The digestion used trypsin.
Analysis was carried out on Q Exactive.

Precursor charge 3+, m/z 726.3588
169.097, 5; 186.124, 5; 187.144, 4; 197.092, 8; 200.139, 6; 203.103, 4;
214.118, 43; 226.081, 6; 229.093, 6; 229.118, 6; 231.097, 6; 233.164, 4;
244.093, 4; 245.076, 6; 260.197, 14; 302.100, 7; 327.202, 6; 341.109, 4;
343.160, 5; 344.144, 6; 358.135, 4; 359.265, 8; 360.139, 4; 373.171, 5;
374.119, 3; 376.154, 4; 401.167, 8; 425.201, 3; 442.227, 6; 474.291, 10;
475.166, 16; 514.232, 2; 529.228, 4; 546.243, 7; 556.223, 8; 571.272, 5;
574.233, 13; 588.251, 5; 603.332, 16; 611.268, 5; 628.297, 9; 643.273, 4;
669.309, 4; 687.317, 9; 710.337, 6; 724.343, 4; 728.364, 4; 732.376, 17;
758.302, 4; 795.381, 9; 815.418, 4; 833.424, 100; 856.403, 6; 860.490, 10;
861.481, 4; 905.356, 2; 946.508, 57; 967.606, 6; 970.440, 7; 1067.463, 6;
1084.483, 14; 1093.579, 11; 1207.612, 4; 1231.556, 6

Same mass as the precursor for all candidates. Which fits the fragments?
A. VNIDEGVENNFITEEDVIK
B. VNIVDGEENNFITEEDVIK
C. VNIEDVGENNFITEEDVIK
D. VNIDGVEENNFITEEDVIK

VNIDEGVENNFITEEDVIK, listed as A. Matched b and y ion counts: 18 for A, 15 for B, 16 for C and 16 for D.

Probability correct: 99%
Fragment assignments:
- y2, 260.197
- y3, 359.265
- y4, 474.291
- y5, 603.332
- y6, 732.376
- y7, 833.424
- y8, 946.508
- y9, 1093.579
- y10, 1207.612
- b2, 214.118
- b3, 327.202
- b4, 442.227
- b5, 571.272
- b6, 628.297
- b8, 856.403
- b9, 970.440
- b10, 1084.483
- b11, 1231.556
- y7-H2O, 815.418
- y14-NH3++, 795.381
- b2-NH3, 197.092
- b4-NH3, 425.201
- b6-NH3, 611.268
- b7-NH3, 710.337
- b10-NH3, 1067.463
- a2, 186.124
- int TE-CO, 203.103
- int EN-H2O, 226.081
- int NN, 229.093
- int ID, 229.118
- int TE, 231.097
- int EN, 244.093
- int DE, 245.076
- int DEG, 302.100
- int NID, 343.160
- int EDV, 344.144
- int ENN, 358.135
- int TEE, 360.139
- int EED, 374.119
- int DEGV, 401.167
- int TEED, 475.166